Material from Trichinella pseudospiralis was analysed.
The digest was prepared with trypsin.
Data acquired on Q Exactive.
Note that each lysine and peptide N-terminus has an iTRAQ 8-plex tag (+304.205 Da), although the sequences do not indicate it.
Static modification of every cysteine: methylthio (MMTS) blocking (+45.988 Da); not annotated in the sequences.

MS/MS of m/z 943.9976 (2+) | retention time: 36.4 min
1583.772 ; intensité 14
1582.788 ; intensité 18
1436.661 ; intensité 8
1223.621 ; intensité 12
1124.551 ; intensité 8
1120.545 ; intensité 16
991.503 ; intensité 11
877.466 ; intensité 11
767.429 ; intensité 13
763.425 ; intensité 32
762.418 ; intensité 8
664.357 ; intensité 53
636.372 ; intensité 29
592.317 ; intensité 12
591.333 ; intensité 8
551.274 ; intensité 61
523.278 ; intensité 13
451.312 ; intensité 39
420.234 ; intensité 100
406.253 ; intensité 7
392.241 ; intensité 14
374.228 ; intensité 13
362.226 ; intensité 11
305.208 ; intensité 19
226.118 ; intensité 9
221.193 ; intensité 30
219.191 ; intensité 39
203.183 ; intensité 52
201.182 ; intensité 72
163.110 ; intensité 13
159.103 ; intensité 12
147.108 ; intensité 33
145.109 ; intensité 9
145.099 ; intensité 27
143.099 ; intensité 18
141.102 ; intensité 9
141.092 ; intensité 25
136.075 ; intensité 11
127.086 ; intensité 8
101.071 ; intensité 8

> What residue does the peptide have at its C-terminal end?
K = lysine.

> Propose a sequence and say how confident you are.
1) DMIVNNEMGQK [99%]

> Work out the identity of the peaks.
- 101.071: immonium Q
- 305.208: intact tag
- 392.241: a1
- 420.234: b1
- 451.312: y1
- 523.278: a2
- 551.274: b2
- 664.357: b3
- 763.425: b4
- 767.429: y4
- 877.466: b5
- 991.503: b6
- 1120.545: b7
- 1124.551: y7
- 1223.621: y8
- 1436.661: b10

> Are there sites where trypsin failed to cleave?
Missed sites: 0.

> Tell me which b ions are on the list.
b1, b2, b3, b4, b5, b6, b7 and b10.